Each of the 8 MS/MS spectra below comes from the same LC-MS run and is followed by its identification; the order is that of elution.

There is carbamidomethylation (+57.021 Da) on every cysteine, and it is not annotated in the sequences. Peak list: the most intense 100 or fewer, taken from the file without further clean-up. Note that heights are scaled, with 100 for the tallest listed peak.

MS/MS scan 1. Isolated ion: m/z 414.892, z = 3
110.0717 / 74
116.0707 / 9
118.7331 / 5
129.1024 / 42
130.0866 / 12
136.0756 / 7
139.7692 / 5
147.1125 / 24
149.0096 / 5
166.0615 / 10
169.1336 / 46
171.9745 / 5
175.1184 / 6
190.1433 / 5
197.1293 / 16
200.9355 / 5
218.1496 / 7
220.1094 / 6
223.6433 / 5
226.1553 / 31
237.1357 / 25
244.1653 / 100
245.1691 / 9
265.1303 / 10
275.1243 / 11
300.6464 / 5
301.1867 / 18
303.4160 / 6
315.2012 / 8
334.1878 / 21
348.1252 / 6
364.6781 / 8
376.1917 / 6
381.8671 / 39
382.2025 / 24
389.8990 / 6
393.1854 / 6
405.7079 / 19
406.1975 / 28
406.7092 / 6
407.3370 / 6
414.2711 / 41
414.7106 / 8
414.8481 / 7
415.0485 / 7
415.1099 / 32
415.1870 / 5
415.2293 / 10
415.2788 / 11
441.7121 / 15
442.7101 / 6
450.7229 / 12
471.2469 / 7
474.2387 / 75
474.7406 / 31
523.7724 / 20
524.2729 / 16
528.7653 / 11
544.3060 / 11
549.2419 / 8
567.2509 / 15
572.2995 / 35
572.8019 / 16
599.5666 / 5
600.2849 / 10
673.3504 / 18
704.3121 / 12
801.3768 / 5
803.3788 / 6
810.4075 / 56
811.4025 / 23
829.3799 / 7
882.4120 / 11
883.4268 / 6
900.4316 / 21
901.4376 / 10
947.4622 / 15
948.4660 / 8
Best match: VPVHHEQTAPK
Probability: 0.99
Fragment ions: imm H at 110.0717, y_1-H2O+ at 129.1024, y_1-NH3+ at 130.0866, y_1+ at 147.1125, a_2+ at 169.1336, b_2+ at 197.1293, y_2-H2O+ at 226.1553, internal-VH at 237.1357, y_2+ at 244.1653, y_2+ 13C at 245.1691, internal-HH at 275.1243, y_3+ at 315.2012, internal-PVH at 334.1878, y_10+++ at 381.8671, y_10+++ 13C at 382.2025, y_7++ at 405.7079, internal-PVHH at 471.2469, y_8++ at 474.2387, y_8++ 13C at 474.7406, y_9++ at 523.7724, y_9++ 13C at 524.2729, y_5+ at 544.3060, y_10++ at 572.2995, y_10++ 13C at 572.8019, internal-PVHHE at 600.2849, y_6+ at 673.3504, y_7+ at 810.4075, y_8+ at 947.4622, y_8+ 13C at 948.4660

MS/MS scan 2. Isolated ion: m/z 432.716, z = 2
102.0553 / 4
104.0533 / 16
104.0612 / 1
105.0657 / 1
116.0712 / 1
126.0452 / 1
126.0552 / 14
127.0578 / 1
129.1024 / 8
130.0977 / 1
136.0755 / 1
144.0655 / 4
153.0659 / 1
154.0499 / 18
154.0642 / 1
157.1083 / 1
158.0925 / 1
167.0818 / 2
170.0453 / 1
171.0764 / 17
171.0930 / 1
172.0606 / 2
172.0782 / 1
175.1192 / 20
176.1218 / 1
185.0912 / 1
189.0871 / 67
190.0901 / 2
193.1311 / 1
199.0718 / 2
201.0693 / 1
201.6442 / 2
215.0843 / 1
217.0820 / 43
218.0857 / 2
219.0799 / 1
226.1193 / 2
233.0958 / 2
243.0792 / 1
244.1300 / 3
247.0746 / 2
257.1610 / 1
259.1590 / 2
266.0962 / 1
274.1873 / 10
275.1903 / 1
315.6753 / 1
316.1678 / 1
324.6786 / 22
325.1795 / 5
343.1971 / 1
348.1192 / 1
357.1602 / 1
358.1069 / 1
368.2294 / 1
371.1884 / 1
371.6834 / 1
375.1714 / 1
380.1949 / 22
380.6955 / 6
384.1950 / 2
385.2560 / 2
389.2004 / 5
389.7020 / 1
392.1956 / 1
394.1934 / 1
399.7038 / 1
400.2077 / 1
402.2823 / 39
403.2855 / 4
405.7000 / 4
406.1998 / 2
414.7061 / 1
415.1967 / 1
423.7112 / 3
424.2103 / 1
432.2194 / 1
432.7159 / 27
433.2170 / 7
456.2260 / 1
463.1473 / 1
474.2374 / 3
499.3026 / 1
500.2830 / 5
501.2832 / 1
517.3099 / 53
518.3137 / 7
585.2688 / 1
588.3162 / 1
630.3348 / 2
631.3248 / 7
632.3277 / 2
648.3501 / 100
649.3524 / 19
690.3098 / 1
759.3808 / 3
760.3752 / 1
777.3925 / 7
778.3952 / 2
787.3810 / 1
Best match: SEMDKVR
Probability: 0.99
Fragment ions: imm E at 102.0553, imm M at 104.0533, y_1-H2O+ at 157.1083, y_1-NH3+ at 158.0925, y_1+ at 175.1192, y_1+ 13C at 176.1218, a_2+ at 189.0871, a_2+ 13C at 190.0901, b_2-H2O+ at 199.0718, b_2+ at 217.0820, b_2+ 13C at 218.0857, internal-MD-CO at 219.0799, internal-DK at 244.1300, internal-MD at 247.0746, y_2-NH3+ at 257.1610, y_4++ at 259.1590, y_2+ at 274.1873, y_2+ 13C at 275.1903, y_5-H2O++ at 315.6753, y_5-NH3++ at 316.1678, y_5++ at 324.6786, y_5++ 13C at 325.1795, internal-DKV at 343.1971, b_3+ at 348.1192, internal-MDK at 375.1714, y_6-H2O++ at 380.1949, y_6-H2O++ 13C at 380.6955, y_3-NH3+ at 385.2560, y_6++ at 389.2004, y_6++ 13C at 389.7020, y_3+ at 402.2823, y_3+ 13C at 403.2855, p-H2O++ at 423.7112, p-H2O++ 13C at 424.2103, p++ at 432.7159, p++ 13C at 433.2170, b_4+ at 463.1473, internal-MDKV at 474.2374, y_4-H2O+ at 499.3026, y_4-NH3+ at 500.2830, y_4-NH3+ 13C at 501.2832, y_4+ at 517.3099, y_4+ 13C at 518.3137, y_5-H2O+ at 630.3348, y_5-NH3+ at 631.3248, y_5-NH3+ 13C at 632.3277, y_5+ at 648.3501, y_5+ 13C at 649.3524, b_6+ at 690.3098, y_6-H2O+ at 759.3808, y_6+ at 777.3925, y_6+ 13C at 778.3952

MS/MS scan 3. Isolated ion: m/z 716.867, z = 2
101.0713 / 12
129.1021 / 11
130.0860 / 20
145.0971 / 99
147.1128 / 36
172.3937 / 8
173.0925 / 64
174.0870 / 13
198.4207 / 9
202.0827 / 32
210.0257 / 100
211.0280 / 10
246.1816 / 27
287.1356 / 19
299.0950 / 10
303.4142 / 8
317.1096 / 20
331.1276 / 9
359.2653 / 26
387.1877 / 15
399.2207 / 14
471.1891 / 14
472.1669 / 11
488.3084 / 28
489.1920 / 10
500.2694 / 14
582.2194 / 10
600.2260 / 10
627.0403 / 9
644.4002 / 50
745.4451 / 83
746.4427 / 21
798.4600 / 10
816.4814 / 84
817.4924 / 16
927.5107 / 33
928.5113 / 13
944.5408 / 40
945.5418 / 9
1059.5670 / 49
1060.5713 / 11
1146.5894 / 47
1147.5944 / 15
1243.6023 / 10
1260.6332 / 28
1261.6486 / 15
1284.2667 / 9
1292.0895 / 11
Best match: TANSDQATGVEIVK
Probability: 0.99
Fragment ions: imm Q at 101.0713, y_1-H2O+ at 129.1021, y_1-NH3+ at 130.0860, a_2+ at 145.0971, y_1+ at 147.1128, b_2+ at 173.0925, internal-NS-CO at 174.0870, internal-NS at 202.0827, y_2+ at 246.1816, b_3+ at 287.1356, internal-NSD at 317.1096, internal-SDQ at 331.1276, y_3+ at 359.2653, internal-TGVE at 387.1877, internal-GVEI at 399.2207, b_5-NH3+ at 472.1669, y_4+ at 488.3084, b_5+ at 489.1920, b_6-NH3+ at 600.2260, y_6+ at 644.4002, y_7+ at 745.4451, y_7+ 13C at 746.4427, y_8+ at 816.4814, y_9-NH3+ at 927.5107, y_9-NH3+ 13C at 928.5113, y_9+ at 944.5408, y_9+ 13C at 945.5418, y_10+ at 1059.5670, y_10+ 13C at 1060.5713, y_11+ at 1146.5894, y_11+ 13C at 1147.5944, y_12+ at 1260.6332

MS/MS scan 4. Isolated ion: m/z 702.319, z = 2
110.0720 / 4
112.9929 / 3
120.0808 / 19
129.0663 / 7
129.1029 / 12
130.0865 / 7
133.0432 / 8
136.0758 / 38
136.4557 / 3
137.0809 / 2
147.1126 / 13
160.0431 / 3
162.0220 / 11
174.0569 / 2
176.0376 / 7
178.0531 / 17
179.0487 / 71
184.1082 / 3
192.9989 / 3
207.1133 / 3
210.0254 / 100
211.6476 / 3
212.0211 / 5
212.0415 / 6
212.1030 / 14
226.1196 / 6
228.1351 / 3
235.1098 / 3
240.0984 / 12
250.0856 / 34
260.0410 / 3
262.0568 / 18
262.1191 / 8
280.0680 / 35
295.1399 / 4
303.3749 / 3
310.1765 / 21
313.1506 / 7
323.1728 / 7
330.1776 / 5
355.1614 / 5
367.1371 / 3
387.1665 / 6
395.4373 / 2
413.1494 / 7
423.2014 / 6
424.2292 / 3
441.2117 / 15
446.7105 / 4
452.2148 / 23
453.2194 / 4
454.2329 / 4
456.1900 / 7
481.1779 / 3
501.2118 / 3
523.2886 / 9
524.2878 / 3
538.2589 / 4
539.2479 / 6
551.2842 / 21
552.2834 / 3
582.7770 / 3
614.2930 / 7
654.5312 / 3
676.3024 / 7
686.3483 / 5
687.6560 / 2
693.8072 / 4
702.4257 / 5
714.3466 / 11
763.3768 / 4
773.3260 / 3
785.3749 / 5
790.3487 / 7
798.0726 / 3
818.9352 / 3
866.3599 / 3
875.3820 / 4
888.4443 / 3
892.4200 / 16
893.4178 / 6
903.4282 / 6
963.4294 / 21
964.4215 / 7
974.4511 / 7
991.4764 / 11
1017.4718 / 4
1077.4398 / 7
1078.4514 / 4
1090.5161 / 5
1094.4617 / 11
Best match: [Gln->pyro-Glu]-QQFNLNHNDYK
Probability: 0.99
Fragment ions: imm H at 110.0720, imm F at 120.0808, y_1-H2O+ at 129.1029, y_1-NH3+ at 130.0865, imm Y at 136.0758, imm Y 13C at 137.0809, y_1+ at 147.1126, a_2+ at 212.1030, b_2+ at 240.0984, y_2+ at 310.1765, internal-HND at 367.1371, b_3+ at 387.1665, y_7++ at 452.2148, internal-NHND at 481.1779, b_4+ at 501.2118, y_4+ at 539.2479, y_9++ at 582.7770, b_5+ at 614.2930, y_5+ at 676.3024, p-NH3++ at 693.8072, y_6-NH3+ at 773.3260, y_6+ at 790.3487, y_7+ at 903.4282, y_8+ at 1017.4718, b_9-NH3+ at 1077.4398, b_9-NH3+ 13C at 1078.4514, b_9+ at 1094.4617

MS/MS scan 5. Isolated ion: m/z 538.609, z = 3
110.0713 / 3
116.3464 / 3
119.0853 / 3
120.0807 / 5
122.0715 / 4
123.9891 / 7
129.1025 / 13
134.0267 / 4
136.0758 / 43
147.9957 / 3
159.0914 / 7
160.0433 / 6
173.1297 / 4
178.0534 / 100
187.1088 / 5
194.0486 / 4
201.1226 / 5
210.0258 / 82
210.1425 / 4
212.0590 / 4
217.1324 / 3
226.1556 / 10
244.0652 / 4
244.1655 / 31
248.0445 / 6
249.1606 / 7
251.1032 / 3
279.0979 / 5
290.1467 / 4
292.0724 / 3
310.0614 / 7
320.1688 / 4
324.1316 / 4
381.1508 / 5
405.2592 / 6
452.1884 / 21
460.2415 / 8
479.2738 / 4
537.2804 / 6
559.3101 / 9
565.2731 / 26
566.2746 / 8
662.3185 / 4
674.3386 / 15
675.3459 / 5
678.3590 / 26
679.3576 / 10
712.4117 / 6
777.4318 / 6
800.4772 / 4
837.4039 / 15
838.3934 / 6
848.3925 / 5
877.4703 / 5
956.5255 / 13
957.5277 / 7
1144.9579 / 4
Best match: DAHGAILVYDVSEPK
Probability: 0.99
Fragment ions: imm H at 110.0713, y_1-H2O+ at 129.1025, imm Y at 136.0758, y_3++ at 187.1088, y_2-H2O+ at 226.1556, y_2+ at 244.1655, b_3+ at 324.1316, b_4+ at 381.1508, b_5+ at 452.1884, y_4+ at 460.2415, a_6+ at 537.2804, y_5+ at 559.3101, b_6+ at 565.2731, b_6+ 13C at 566.2746, y_6+ at 674.3386, y_6+ 13C at 675.3459, b_7+ at 678.3590, b_7+ 13C at 679.3576, b_8+ at 777.4318, y_7+ at 837.4039

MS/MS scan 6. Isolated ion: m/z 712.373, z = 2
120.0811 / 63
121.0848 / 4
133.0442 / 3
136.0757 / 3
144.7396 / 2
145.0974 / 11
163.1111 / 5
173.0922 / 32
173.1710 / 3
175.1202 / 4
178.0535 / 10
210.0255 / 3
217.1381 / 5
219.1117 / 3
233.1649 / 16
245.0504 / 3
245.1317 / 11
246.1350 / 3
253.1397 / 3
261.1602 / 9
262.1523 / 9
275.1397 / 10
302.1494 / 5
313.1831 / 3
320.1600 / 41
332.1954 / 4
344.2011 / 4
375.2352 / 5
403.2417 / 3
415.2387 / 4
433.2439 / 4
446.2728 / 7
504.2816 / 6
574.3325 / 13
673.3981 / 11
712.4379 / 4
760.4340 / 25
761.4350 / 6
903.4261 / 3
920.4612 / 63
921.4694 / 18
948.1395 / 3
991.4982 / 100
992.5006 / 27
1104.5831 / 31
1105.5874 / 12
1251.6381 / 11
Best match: TAFLACSVQAISR
Probability: 0.99
Fragment ions: imm F at 120.0811, imm F 13C at 121.0848, imm C(cam) at 133.0442, a_2+ at 145.0974, b_2+ at 173.0922, y_1+ at 175.1202, internal-AF at 219.1117, internal-FL-CO at 233.1649, internal-FL at 261.1602, y_2+ at 262.1523, b_3-H2O+ at 302.1494, b_3+ at 320.1600, internal-AFL at 332.1954, y_3+ at 375.2352, b_4-H2O+ at 415.2387, b_4+ at 433.2439, y_4+ at 446.2728, b_5+ at 504.2816, y_5+ at 574.3325, y_6+ at 673.3981, y_7+ at 760.4340, y_7+ 13C at 761.4350, y_8-NH3+ at 903.4261, y_8+ at 920.4612, y_8+ 13C at 921.4694, y_9+ at 991.4982, y_9+ 13C at 992.5006, y_10+ at 1104.5831, y_10+ 13C at 1105.5874

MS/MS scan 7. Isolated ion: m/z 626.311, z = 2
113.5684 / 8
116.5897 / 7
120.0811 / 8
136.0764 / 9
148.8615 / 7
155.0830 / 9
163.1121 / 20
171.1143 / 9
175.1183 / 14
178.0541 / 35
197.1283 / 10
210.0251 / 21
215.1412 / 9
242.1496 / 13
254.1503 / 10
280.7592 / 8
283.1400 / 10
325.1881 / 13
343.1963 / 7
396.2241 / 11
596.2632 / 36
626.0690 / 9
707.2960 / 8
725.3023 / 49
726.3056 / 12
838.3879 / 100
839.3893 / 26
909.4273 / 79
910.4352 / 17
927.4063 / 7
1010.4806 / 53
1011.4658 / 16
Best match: AGLTALENFCR
Probability: 0.99
Fragment ions: imm F at 120.0811, internal-GL at 171.1143, y_1+ at 175.1183, internal-LT-H2O at 197.1283, internal-LT at 215.1412, b_3+ at 242.1496, b_4-H2O+ at 325.1881, b_4+ at 343.1963, b_5-H2O+ at 396.2241, y_4+ at 596.2632, y_5-H2O+ at 707.2960, y_5+ at 725.3023, y_5+ 13C at 726.3056, y_6+ at 838.3879, y_6+ 13C at 839.3893, y_7+ at 909.4273, y_7+ 13C at 910.4352, y_8+ at 1010.4806

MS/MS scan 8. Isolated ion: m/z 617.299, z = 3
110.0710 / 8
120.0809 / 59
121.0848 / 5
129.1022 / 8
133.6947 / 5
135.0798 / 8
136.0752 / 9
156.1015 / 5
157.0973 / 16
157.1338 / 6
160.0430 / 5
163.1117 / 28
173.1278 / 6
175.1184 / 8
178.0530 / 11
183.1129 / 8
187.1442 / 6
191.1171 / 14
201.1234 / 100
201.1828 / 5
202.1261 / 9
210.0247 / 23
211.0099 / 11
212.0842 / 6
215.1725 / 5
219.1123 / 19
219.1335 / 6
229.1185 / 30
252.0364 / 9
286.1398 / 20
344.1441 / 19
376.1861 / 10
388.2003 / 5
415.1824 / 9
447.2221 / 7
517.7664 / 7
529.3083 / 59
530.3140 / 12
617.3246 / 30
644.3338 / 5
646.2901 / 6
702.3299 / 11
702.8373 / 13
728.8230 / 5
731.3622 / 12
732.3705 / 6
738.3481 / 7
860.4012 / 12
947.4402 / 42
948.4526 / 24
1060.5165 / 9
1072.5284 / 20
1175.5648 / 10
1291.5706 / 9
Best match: DIFALDDLSESDPKER
Probability: 0.99
Fragment ions: imm F at 120.0809, imm F 13C at 121.0848, y_1+ at 175.1184, internal-FA-CO at 191.1171, a_2+ at 201.1234, a_2+ 13C at 202.1261, internal-FA at 219.1123, b_2+ at 229.1185, internal-LDD at 344.1441, b_3+ at 376.1861, internal-ALDD at 415.1824, b_4+ at 447.2221, y_4+ at 529.3083, y_4+ 13C at 530.3140, y_5+ at 644.3338, y_12++ at 702.3299, y_12++ 13C at 702.8373, y_6+ at 731.3622, y_6+ 13C at 732.3705, y_7+ at 860.4012, y_8+ at 947.4402, y_9+ at 1060.5165, y_10+ at 1175.5648

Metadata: Protein digestion was performed with trypsin. Spectra were acquired by HCD fragmentation; the instrument was Q Exactive.